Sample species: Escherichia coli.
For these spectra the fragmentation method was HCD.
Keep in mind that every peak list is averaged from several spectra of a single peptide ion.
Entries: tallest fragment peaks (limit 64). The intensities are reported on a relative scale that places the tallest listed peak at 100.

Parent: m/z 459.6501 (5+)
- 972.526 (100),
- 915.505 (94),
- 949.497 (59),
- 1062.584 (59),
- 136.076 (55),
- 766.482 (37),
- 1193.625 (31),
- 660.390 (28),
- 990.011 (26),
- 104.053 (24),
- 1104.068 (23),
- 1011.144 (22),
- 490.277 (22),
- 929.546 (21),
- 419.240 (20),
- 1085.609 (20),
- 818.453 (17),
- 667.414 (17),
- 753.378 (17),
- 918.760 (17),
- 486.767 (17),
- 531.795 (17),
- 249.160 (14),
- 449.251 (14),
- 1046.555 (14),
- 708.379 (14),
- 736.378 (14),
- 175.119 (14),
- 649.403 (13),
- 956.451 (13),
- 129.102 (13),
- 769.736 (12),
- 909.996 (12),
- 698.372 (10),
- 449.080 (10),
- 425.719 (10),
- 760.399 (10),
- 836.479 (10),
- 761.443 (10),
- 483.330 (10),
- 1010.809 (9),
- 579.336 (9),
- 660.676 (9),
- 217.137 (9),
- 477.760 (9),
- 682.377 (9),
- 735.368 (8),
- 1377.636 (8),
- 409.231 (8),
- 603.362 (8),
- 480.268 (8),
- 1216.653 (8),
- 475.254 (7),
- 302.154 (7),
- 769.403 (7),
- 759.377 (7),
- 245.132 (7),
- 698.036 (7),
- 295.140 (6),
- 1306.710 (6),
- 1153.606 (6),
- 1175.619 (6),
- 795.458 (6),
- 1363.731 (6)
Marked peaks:
y1+: 175.12
y3+: 419.24
y4+: 490.28
y5+: 603.36
y6+: 660.39
y8+: 818.45
y9+: 915.51
y10+: 972.53
y10++: 486.77
y11+: 1085.61
b7+: 753.38
b9+: 949.50
b10+: 1062.58
y9-H2O++: 449.25
y10-H2O++: 477.76
b7-H2O+: 735.37
int PF-CO: 217.14
int PF: 245.13
M immonium: 104.05
What it could be: {"LPTNPETPVIM[Oxidation]IGPGTGIAPFR": "confident, 99%"}
Mods: oxidation on M11
Matched intensity: 48%
Stretches of unproven order: L1-T7, P8-V9, G15-T16, P20-F21